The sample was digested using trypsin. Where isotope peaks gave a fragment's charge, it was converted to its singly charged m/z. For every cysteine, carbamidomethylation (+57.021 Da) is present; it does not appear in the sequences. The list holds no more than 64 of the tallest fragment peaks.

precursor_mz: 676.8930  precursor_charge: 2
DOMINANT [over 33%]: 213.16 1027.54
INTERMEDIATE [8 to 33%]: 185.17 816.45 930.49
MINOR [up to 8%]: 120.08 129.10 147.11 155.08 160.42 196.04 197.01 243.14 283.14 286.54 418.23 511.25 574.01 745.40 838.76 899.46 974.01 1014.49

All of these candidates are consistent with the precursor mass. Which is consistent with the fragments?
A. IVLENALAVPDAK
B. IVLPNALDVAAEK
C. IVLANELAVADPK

B, IVLPNALDVAAEK. A count of matched b and y ions gives 3 for A, 7 for B and 3 for C.

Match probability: 0.99
Marked peaks:
* 129.10 = y1-H2O
* 147.11 = y1
* 185.17 = a2
* 213.16 = b2
* 283.14 = int(PNA)
* 418.23 = y4
* 511.25 = int(PNALD)
* 745.40 = y7
* 816.45 = y8
* 930.49 = y9
* 1027.54 = y10